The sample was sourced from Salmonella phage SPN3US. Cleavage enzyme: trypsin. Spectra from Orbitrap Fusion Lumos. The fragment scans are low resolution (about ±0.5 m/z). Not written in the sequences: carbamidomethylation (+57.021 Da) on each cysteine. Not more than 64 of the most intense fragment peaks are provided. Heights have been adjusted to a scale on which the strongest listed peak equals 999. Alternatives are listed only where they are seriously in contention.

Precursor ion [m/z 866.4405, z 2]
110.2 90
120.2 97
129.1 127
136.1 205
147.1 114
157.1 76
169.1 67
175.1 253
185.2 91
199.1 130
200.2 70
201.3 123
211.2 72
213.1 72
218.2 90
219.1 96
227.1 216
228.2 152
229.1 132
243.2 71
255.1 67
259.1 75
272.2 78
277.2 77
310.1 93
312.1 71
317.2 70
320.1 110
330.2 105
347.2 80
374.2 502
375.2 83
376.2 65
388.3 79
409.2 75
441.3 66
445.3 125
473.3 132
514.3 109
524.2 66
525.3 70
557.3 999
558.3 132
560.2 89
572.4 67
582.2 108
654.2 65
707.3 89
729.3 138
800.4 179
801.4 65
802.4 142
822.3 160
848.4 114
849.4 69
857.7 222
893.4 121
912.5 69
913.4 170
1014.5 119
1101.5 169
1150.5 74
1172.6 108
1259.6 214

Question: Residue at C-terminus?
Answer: Arginine (R).

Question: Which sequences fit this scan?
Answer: PEM[Oxidation]VSASTLAGDPITAR
Reliability: fairly confident, 90%

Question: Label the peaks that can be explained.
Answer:
157.1: y1-H2O
175.1: y1
199.1: a2
227.1: b2
330.2: y3-NH3
347.2: y3
374.2: b3
375.2: b3 13C
445.3: a4
473.3: b4
557.3: y5
558.3: y5 13C
560.2: b5
729.3: y7
800.4: y8
857.7: precursor-H2O++
913.4: y9
1014.5: y10
1101.5: y11
1172.6: y12
1259.6: y13

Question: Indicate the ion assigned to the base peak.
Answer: m/z: 557.3 | Ion: y5 | Description: the last 5 residues (PITAR), charge 1+